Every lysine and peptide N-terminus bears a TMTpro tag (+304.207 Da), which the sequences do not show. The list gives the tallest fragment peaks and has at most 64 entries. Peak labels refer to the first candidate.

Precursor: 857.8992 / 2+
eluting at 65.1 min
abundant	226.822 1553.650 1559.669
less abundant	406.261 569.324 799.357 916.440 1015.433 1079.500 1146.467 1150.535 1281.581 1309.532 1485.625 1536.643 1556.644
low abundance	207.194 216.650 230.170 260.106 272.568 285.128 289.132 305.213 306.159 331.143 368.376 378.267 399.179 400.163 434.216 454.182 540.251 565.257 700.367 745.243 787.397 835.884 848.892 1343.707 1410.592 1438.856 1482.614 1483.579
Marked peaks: y2 (306.159), y3 (434.216), y4 (565.257), y6 (799.357), y8 (1015.433), y9 (1146.467), y10 (1309.532), b1 (406.261), b2 (569.324), b3 (700.367), b4 (787.397), b5 (916.440), b6 (1079.500), b7 (1150.535), b8 (1281.581), y2-NH3 (289.132), a1 (378.267), precursor-H2O++ (848.892), AMQ internal (331.143), tag ion (305.213)
Peptide: TYMSEYAMQMR
Assignment confidence: 99%
PTMs: only the fixed ones
Chemical formula: C67[13C]7H116N16[15N]2O22S3
Matched intensity: 36%
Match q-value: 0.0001
Neutral mass: 1713.784 Da
Order taken from the database: M10-R11

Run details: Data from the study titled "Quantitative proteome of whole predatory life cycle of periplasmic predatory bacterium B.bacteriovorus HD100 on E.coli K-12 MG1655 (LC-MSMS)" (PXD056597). Origin (species): Bdellovibrio bacteriovorus HD100. The sample: strain: HD100 and K-12 MG1655; material: cell pellet; genotype: wild type; medium: Ca/HEPES buffer. Digestion of the proteins employed trypsin. The mass spectrometer was Orbitrap Fusion Lumos.